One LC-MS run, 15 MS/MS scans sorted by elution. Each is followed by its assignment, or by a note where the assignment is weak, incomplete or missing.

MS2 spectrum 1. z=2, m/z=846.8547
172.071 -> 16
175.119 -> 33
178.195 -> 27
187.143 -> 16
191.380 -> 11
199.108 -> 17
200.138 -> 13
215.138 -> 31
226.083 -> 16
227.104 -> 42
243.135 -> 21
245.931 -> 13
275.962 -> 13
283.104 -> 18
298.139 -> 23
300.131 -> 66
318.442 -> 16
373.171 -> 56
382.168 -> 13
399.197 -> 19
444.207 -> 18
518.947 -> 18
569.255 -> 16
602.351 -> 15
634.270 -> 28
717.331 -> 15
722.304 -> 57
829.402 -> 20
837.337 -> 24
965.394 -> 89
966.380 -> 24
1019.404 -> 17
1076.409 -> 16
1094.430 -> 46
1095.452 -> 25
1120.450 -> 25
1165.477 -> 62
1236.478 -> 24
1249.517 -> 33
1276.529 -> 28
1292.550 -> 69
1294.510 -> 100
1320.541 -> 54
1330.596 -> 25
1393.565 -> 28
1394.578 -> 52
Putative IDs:
- GNQVEAEGADAGQAPEAG + a sodium ion in place of a proton (+21.982 Da) (site open) (probable, 90%)
Peak annotations:
* 373.171 = y4
* 444.207 = y5
* 837.337 = y9
* 965.394 = y11
* 1094.430 = y12
* 1165.477 = y13
* 1294.510 = y14
* 1393.565 = y15
* 172.071 = b2
* 300.131 = b3
* 399.197 = b4
* 1249.517 = b13
* 1320.541 = b14
* 1076.409 = y12-H2O
* 283.104 = b3-NH3
* 382.168 = b4-NH3
* 1292.550 = a14
* 199.108 = int. PE-CO
* 227.104 = int. PE
* 298.139 = int. APE

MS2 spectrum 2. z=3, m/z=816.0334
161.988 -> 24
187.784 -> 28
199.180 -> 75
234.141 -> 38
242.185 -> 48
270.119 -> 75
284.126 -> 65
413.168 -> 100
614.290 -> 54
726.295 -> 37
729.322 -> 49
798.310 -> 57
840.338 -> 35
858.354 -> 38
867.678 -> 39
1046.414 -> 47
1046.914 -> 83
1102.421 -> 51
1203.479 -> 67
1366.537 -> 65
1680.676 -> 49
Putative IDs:
- LLKPGEEPSEYTDEEDTKDHN (probable, 90%)
Peak annotations:
* 270.119 = y2
* 614.290 = y5
* 729.322 = y6
* 858.354 = y7
* 1102.421 = y9
* 1203.479 = y10
* 1366.537 = y11
* 840.338 = y14++
* 1046.414 = y18++
* 199.180 = a2
* 242.185 = int. LK
* 284.126 = int. PGE
* 413.168 = int. PGEE
* 1046.914 = y18++ isotope

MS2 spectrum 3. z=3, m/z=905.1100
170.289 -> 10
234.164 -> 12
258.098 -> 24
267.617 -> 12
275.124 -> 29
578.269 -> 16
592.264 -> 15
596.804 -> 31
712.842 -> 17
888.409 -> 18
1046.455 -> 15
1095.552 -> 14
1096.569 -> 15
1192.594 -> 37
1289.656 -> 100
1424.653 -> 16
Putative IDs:
- HHSD(-h2o)GSVSLSGHLQPPPVTTEQHGAR (outside chance, 15%)
- HHS(-h2o)DGSVSLSGHLQPPPVTTEQHGAR (outside chance, 5%)
- HHSDGSVSLS(-h2o)GHLQPPPVTTEQHGAR (outside chance, 5%)
- HHSDGS(-h2o)VSLSGHLQPPPVTTEQHGAR (outside chance, 5%)
Peak annotations (best match):
* 1095.552 = y10
* 1192.594 = y11
* 596.804 = y11++
* 1289.656 = y12
* 275.124 = b2
* 1046.455 = b11
* 592.264 = b12++
* 1424.653 = b14
* 712.842 = b14++

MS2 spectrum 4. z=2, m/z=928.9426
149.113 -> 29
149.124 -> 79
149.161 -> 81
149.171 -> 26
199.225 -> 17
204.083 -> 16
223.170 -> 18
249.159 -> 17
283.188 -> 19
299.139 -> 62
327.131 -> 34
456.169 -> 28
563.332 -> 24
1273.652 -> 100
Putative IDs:
- YYEQPDNGVLN(deam)YPKR (outside chance, 25%)
- YYEQPDN(deam)GVLNYPKR (outside chance, 20%)
Peak annotations (best match):
* 563.332 = y4
* 1273.652 = y11
* 327.131 = b2
* 456.169 = b3
* 299.139 = a2

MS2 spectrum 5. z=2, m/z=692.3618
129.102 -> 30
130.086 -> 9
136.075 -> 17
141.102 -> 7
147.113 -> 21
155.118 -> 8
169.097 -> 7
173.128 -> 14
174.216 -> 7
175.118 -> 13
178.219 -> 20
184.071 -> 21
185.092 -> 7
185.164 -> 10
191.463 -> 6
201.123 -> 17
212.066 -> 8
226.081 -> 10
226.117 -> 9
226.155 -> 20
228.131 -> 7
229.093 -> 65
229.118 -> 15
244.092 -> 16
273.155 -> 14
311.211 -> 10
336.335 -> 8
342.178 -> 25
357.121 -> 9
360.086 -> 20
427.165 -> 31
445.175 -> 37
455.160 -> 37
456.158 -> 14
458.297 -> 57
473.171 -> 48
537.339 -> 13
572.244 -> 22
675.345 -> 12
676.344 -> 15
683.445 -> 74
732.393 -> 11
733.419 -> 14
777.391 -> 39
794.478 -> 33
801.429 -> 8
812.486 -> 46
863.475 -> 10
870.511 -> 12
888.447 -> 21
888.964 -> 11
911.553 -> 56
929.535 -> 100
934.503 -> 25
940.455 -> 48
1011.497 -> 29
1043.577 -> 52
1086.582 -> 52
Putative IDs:
- C(pyrocam)ESIVEPKPTLK (favoured, 70%)
Peak annotations:
* 147.113 = y1
* 458.297 = y4
* 683.445 = y6
* 812.486 = y7
* 911.553 = y8
* 360.086 = b3
* 473.171 = b4
* 572.244 = b5
* 129.102 = y1-H2O
* 130.086 = y1-NH3
* 794.478 = y7-H2O
* 455.160 = b4-H2O
* 445.175 = a4
* 537.339 = int. PKPTL

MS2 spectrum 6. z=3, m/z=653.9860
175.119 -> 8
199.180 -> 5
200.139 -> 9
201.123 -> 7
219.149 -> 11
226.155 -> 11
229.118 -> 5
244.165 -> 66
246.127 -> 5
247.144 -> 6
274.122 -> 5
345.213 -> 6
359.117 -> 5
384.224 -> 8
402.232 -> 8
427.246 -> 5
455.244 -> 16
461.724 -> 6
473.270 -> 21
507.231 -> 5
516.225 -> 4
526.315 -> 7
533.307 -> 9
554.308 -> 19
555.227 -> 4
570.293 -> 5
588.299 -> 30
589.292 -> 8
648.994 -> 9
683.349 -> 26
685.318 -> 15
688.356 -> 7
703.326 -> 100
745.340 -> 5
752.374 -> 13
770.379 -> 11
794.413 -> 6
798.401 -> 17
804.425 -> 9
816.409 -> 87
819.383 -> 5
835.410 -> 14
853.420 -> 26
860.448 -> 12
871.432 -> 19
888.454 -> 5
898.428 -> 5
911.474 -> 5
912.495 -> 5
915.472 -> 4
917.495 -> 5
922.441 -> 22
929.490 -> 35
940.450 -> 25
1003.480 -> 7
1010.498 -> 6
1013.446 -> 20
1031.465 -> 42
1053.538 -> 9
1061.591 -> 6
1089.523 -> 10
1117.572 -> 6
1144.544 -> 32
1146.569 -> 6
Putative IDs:
- FVAHVESTC(cam)LLDDAGTPK (secure, 99%)
Peak annotations:
* 244.165 = y2
* 345.213 = y3
* 402.232 = y4
* 473.270 = y5
* 588.299 = y6
* 703.326 = y7
* 816.409 = y8
* 929.490 = y9
* 1089.523 = y10
* 247.144 = b2
* 455.244 = b4
* 554.308 = b5
* 683.349 = b6
* 770.379 = b7
* 871.432 = b8
* 1031.465 = b9
* 1144.544 = b10
* 226.155 = y2-H2O
* 384.224 = y4-H2O
* 570.293 = y6-H2O
* 685.318 = y7-H2O
* 798.401 = y8-H2O
* 911.474 = y9-H2O
* 752.374 = b7-H2O
* 853.420 = b8-H2O
* 1013.446 = b9-H2O
* 507.231 = b9-H2O++
* 898.428 = b17-H2O++
* 219.149 = a2
* 427.246 = a4
* 526.315 = a5
* 201.123 = int. VE-CO
* 229.118 = int. VE
* 246.127 = int. C(cam)L-CO
* 274.122 = int. C(cam)L
* 359.117 = int. DDAG

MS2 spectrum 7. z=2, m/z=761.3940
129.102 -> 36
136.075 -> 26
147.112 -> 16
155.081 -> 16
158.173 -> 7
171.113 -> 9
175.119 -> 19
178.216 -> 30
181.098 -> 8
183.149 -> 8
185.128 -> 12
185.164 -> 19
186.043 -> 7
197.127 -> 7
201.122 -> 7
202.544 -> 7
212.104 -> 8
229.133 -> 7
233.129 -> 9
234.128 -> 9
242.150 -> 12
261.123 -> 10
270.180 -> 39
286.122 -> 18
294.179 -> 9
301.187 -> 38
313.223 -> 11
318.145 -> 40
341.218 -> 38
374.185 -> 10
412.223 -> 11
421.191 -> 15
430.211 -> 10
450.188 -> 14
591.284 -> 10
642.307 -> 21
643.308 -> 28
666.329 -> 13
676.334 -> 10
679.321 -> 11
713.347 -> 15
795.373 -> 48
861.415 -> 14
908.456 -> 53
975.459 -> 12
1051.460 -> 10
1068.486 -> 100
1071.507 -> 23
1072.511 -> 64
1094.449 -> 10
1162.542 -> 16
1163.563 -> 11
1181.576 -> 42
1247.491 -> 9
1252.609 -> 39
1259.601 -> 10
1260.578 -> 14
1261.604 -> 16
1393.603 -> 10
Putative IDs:
- GVIALC(cam)IED(-h2o)GSIHR (uncertain, 60%)
- GVIALC(cam)IEDGS(-h2o)IHR (outside chance, 25%)
Peak annotations (best match):
* 175.119 = y1
* 666.329 = y6
* 795.373 = y7
* 908.456 = y8
* 1068.486 = y9
* 1181.576 = y10
* 591.284 = y10++
* 1252.609 = y11
* 270.180 = b3
* 341.218 = b4
* 1051.460 = y9-NH3
* 1163.563 = y10-H2O
* 129.102 = a2
* 313.223 = a4

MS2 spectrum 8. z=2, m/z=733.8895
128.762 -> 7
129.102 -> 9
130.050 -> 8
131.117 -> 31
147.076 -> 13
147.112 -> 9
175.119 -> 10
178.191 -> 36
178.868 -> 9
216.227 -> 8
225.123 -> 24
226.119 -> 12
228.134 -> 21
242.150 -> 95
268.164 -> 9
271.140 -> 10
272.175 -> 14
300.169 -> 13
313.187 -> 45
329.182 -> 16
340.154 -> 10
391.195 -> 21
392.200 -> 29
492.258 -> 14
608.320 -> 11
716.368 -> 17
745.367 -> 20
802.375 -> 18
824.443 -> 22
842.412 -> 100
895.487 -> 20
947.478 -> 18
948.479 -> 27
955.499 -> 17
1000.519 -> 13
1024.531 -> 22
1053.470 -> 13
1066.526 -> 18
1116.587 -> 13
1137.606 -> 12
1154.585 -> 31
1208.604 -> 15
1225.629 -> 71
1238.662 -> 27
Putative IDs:
- LQAAQLPHTGVFGQ (probable, 90%)
Peak annotations:
* 147.076 = y1
* 745.367 = y7
* 842.412 = y8
* 955.499 = y9
* 1154.585 = y11
* 1225.629 = y12
* 242.150 = b2
* 313.187 = b3
* 130.050 = y1-NH3
* 1066.526 = y10-NH3
* 1208.604 = y12-NH3
* 225.123 = b2-NH3
* 1000.519 = b10-NH3
* 271.140 = int. QAA
* 492.258 = int. PHTGV

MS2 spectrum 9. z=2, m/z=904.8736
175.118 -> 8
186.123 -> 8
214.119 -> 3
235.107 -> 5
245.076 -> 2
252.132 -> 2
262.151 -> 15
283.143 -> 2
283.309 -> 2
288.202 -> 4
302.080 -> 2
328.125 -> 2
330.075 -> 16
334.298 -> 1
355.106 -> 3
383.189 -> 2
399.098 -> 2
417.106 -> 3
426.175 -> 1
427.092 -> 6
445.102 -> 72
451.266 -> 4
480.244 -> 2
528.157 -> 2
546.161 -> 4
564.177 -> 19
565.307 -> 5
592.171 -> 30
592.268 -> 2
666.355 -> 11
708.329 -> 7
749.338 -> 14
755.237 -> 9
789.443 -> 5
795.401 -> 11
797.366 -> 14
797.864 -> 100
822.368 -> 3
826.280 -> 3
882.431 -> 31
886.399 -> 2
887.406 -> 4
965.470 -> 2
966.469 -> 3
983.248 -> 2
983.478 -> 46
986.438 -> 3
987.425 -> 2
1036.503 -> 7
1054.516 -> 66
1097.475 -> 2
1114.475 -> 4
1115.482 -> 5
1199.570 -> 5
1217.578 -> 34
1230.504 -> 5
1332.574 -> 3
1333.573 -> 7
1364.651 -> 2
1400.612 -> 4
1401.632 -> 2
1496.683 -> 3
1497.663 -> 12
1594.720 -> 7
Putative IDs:
- C(pyrocam)GEDFYATSETNYIR (favoured, 70%)
Peak annotations:
* 175.118 = y1
* 288.202 = y2
* 451.266 = y3
* 565.307 = y4
* 666.355 = y5
* 795.401 = y6
* 882.431 = y7
* 983.478 = y8
* 1054.516 = y9
* 1217.578 = y10
* 1364.651 = y11
* 330.075 = b3
* 445.102 = b4
* 592.171 = b5
* 755.237 = b6
* 965.470 = y8-H2O
* 1036.503 = y9-H2O
* 1199.570 = y10-H2O
* 427.092 = b4-H2O
* 302.080 = a3
* 417.106 = a4
* 564.177 = a5
* 235.107 = int. YA
* 245.076 = int. ED
* 966.469 = y8-H2O isotope

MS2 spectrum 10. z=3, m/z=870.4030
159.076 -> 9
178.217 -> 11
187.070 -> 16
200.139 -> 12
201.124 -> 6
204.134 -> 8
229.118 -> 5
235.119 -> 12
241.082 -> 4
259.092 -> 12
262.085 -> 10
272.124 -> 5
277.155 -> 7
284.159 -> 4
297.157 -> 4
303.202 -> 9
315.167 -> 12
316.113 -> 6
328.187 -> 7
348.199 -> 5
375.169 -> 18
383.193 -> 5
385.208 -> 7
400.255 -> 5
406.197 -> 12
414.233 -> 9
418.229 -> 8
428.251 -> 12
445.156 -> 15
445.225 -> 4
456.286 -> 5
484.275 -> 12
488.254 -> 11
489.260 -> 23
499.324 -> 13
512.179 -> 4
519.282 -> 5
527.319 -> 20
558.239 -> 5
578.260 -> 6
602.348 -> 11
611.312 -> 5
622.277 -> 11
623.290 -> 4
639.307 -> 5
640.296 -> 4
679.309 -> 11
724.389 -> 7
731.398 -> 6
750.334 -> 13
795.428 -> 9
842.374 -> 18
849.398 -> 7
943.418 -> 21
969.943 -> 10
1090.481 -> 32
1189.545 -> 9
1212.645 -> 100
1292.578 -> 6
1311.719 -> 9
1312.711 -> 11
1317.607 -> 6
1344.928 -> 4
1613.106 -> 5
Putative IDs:
- GEEEILPHC(cam)NLQVFTYTC(cam)DVGK (secure, 99%)
Peak annotations:
* 204.134 = y2
* 303.202 = y3
* 418.229 = y4
* 578.260 = y5
* 679.309 = y6
* 842.374 = y7
* 943.418 = y8
* 1090.481 = y9
* 1189.545 = y10
* 1317.607 = y11
* 969.943 = y16++
* 187.070 = b2
* 316.113 = b3
* 445.156 = b4
* 558.239 = b5
* 1292.578 = b11
* 159.076 = a2
* 272.124 = int. DVG
* 622.277 = int. PHC(cam)NL
* 750.334 = int. PHC(cam)NLQ

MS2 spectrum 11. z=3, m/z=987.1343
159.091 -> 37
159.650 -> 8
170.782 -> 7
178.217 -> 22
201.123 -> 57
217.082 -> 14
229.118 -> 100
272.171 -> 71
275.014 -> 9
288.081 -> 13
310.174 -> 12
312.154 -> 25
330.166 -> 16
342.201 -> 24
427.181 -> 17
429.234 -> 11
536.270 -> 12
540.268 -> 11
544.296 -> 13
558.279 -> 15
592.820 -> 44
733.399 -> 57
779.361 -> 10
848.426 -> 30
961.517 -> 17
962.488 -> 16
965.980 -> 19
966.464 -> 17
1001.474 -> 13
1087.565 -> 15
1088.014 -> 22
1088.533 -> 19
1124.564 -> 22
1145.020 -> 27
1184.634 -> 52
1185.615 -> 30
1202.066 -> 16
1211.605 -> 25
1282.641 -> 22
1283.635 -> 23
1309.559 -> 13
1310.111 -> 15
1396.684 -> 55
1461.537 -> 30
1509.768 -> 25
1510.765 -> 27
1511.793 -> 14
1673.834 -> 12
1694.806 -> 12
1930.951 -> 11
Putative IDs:
- VELSEIN(deam)GDAGSNYINASYIDGFKEPR (outside chance, 25%)
- VELSEINGDAGSN(deam)YINASYIDGFKEPR (outside chance, 10%)
Peak annotations (best match):
* 272.171 = y2
* 733.399 = y6
* 848.426 = y7
* 961.517 = y8
* 1124.564 = y9
* 1211.605 = y10
* 1282.641 = y11
* 1396.684 = y12
* 1509.768 = y13
* 1930.951 = y17
* 965.980 = y17++
* 1001.474 = y18++
* 1145.020 = y21++
* 229.118 = b2
* 342.201 = b3
* 429.234 = b4
* 558.279 = b5
* 540.268 = b5-H2O
* 201.123 = a2
* 217.082 = int. SE
* 288.081 = int. N(deam)GD
* 312.154 = int. ELS-H2O
* 330.166 = int. ELS
* 1283.635 = y11 isotope
* 1510.765 = y13 isotope

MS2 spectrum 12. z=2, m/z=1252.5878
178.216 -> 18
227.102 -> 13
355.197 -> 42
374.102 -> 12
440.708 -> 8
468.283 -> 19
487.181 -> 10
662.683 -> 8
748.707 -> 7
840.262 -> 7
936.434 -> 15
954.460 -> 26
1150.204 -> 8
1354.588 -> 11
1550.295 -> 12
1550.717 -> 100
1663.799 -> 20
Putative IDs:
- C(pyrocam)TELPEKLPVTTEMVEC(cam)SLER (uncertain, 40%)
Peak annotations:
* 1354.588 = y11
* 1550.717 = y13
* 1663.799 = y14
* 374.102 = b3
* 487.181 = b4
* 954.460 = b8
* 936.434 = b8-H2O
* 227.102 = int. PE
* 355.197 = int. PEK
* 468.283 = int. LPEK

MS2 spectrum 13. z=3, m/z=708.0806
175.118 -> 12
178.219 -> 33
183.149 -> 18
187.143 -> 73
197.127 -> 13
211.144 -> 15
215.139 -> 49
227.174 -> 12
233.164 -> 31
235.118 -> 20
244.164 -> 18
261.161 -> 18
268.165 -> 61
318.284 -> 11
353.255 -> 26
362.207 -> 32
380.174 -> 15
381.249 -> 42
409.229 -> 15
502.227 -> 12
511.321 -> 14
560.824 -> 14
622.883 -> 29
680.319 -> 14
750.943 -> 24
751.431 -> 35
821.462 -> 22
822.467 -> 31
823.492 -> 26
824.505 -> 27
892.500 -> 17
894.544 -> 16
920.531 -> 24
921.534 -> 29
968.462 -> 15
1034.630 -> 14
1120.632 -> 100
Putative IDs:
- TLFIFPGLLPEAPSKPGLPK (probable, 90%)
Peak annotations:
* 244.164 = y2
* 511.321 = y5
* 823.492 = y8
* 894.544 = y9
* 1120.632 = y11
* 560.824 = y11++
* 750.943 = y15++
* 215.139 = b2
* 362.207 = b3
* 197.127 = b2-H2O
* 187.143 = a2
* 268.165 = int. PGL
* 381.249 = int. PGLL

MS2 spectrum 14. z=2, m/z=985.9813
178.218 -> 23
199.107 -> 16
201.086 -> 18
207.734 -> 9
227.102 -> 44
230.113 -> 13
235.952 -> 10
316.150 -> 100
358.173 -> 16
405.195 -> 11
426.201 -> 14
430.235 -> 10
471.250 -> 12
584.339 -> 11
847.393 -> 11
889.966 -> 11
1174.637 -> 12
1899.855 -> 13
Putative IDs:
- TQQLLNPVDWNFAQPEA (probable, 90%)
Peak annotations:
* 316.150 = y3
* 230.113 = b2
* 358.173 = b3
* 471.250 = b4
* 584.339 = b5
* 201.086 = y2-H2O
* 426.201 = y4-H2O
* 199.107 = int. PE-CO
* 227.102 = int. PE

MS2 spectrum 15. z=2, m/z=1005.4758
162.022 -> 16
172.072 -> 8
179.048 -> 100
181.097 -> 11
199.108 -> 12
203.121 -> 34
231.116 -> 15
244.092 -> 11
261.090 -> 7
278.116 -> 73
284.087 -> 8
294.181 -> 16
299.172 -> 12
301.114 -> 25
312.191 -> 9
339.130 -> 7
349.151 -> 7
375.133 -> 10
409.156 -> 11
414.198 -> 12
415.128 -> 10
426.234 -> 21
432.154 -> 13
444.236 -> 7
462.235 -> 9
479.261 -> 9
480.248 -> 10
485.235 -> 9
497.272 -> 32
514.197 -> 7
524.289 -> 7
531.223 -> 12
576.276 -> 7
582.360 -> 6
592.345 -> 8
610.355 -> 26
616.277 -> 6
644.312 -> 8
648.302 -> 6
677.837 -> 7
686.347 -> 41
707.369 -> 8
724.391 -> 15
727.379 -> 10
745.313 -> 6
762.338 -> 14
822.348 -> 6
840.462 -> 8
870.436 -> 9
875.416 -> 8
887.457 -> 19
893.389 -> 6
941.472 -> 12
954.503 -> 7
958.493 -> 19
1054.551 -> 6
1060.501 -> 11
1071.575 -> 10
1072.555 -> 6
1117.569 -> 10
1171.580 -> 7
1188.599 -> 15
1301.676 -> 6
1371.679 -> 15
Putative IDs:
- MVPTINAINYALGNEMVC(cam) (secure, 99%)
Peak annotations:
* 179.048 = y1
* 278.116 = y2
* 409.156 = y3
* 822.348 = y7
* 893.389 = y8
* 231.116 = b2
* 727.379 = b7
* 840.462 = b8
* 954.503 = b9
* 1117.569 = b10
* 1188.599 = b11
* 524.289 = b5-H2O
* 1171.580 = b11-NH3
* 203.121 = a2
* 294.181 = int. PTI-H2O
* 299.172 = int. INA
* 301.114 = int. GNE
* 312.191 = int. PTI
* 349.151 = int. NYA
* 375.133 = int. NEM
* 414.198 = int. LGNE
* 426.234 = int. PTIN
* 432.154 = int. GNEM
* 462.235 = int. AINY
* 497.272 = int. PTINA
* 610.355 = int. PTINAI

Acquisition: The sample analysed here came from Homo sapiens. Sample details: material: retinal pigment epithelium, organelle-enriched fraction; clinical group: early AMD (Minnesota Grading System stage 2). Digest: trypsin. Run on Orbitrap Fusion Lumos.